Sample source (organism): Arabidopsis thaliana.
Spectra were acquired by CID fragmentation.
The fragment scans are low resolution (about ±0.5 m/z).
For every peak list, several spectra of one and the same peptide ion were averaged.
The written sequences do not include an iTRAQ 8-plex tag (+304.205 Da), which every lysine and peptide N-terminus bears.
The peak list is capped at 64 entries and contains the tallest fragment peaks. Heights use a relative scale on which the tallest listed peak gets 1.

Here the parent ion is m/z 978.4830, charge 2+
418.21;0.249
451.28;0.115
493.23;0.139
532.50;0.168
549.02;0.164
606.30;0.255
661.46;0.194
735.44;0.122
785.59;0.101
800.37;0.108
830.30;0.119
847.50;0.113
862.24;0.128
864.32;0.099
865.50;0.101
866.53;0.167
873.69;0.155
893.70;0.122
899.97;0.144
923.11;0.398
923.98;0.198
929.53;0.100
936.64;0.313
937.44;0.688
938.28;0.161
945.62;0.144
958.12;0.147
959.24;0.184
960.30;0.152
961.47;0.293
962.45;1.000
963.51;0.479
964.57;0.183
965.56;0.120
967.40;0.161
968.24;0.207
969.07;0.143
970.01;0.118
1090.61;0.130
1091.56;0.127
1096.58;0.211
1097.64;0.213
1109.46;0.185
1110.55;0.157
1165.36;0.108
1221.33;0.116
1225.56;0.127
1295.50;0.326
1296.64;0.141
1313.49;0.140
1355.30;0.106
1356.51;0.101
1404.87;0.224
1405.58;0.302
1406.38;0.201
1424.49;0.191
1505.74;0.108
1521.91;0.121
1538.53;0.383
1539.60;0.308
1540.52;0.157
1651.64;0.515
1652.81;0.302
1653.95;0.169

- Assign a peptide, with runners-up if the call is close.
  1. LNEWDQMELNFGR (confidence 0.99)

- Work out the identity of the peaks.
  b1: 418.21
y4: 493.23
y5: 606.30
b3: 661.46
y6: 735.44
b4-NH3: 830.30
b4: 847.50
b5: 962.45
b5 iso1: 963.51
b6: 1090.61
y9: 1109.46
y9 iso1: 1110.55
y10: 1295.50
y10 iso1: 1296.64
y11: 1424.49
y12: 1538.53
y12 iso1: 1539.60

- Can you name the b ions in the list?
  b1, b3, b4, b5 and b6.

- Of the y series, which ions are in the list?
  y4, y5, y6, y9, y10, y11 and y12.

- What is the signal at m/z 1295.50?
  m/z 1295.50 represents y10, namely the last 10 residues (WDQMELNFGR), charge 1+.